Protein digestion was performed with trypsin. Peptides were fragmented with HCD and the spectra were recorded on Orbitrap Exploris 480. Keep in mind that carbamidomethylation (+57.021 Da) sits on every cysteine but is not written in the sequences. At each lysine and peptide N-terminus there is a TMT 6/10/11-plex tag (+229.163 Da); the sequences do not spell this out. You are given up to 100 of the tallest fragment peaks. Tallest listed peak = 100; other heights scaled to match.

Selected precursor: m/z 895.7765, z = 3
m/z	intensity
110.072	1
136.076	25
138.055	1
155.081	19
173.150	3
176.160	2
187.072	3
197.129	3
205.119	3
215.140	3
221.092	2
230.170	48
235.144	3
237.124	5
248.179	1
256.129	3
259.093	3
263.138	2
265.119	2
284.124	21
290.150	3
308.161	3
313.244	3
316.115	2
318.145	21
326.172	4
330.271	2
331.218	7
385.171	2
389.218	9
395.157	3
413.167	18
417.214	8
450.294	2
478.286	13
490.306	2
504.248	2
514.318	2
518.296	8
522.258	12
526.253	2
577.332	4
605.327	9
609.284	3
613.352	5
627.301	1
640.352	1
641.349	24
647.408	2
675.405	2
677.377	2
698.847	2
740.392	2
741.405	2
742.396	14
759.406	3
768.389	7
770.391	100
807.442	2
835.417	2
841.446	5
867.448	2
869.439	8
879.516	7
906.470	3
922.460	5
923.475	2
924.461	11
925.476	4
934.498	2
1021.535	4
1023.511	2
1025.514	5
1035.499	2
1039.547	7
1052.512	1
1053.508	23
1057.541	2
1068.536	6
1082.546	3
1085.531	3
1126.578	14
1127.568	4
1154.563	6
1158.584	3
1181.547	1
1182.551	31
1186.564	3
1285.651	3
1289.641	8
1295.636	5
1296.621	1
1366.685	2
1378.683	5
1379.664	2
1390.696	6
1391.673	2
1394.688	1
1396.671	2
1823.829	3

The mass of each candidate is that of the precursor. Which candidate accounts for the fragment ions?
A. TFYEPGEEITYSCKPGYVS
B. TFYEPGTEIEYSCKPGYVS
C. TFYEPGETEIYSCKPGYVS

Candidate A.

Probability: 0.99
Fragment matches: y2 205.119, y5 522.258, y6 879.516, y7 1039.547, y8 1126.578, y9 1289.641, y10 1390.696, b1 331.218, b2 478.286, b3 641.349, b4 770.391, b5 867.448, b6 924.461, b7 1053.508, b8 1182.551, b9 1295.636, b10 1396.671, b14^2 1082.546, y5-H2O 504.248, y7-H2O 1021.535, b7-H2O 1035.499, b10-H2O 1378.683, a2 450.294, a3 613.352, a4 742.396, a7 1025.514, a8 1154.563, internal PG 155.081, internal GE 187.072, internal IT-H2O 197.129, internal IT 215.140, internal GY 221.092, internal YV-CO 235.144, internal TY-CO 237.124, internal EE 259.093, internal YV 263.138, internal TY 265.119, internal EPG 284.124, internal GEE 316.115, internal PGY 318.145, internal EPGE 413.167, internal PGYV 417.214, internal CK 518.296, internal PGEEI 526.253, internal SCK 605.327, internal PGEEIT 627.301, internal KPGY 675.405, internal YSCK 768.389, imm Y 136.076, tag ion 230.170